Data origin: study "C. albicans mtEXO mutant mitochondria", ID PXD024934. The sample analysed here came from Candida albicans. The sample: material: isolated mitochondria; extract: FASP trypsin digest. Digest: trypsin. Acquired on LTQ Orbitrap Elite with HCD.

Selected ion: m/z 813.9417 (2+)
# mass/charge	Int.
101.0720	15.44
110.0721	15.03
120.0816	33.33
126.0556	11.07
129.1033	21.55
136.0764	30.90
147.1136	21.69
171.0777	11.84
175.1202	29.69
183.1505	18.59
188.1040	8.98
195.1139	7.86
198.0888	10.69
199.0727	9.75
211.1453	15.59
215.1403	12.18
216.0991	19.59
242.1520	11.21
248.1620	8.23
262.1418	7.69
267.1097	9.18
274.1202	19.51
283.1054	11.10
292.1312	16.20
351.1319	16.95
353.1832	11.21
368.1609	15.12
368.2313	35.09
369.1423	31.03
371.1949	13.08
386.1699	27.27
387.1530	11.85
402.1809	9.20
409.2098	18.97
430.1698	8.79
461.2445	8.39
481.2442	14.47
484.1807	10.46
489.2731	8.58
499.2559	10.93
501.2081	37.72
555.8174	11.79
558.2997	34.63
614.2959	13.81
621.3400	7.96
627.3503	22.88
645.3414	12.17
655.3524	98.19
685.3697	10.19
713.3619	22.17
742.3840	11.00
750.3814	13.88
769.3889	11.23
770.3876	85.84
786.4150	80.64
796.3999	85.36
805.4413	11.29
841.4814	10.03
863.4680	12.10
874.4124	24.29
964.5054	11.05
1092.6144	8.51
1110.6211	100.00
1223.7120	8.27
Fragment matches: 101.07 = a1+, 110.07 = immonium H, 129.10 = y1-H2O+, 147.11 = y1+, 188.10 = a2+, 198.09 = b2-H2O+, 199.07 = b2-NH3+, 216.10 = b2+, 248.16 = y2+, 371.19 = int(PTAT), 386.17 = b4-H2O+, 387.15 = b4-NH3+, 481.24 = int(TIHE), 499.26 = b5-H2O+, 555.82 = y10++, 621.34 = int(PTATIH), 627.35 = y5+, 841.48 = y7+, 1092.61 = y10-H2O+, 1110.62 = y10+, 1223.71 = y11+
Ranking:
- QSSTLPTATIHELTK - 0.99
Modifications: none
Precursor mass error: +3.9 ppm
Explained intensity: 28%
Cleavages seen: 7 of 14
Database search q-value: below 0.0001
Protein's organism: Candida albicans
Observed mass: 1625.869 Da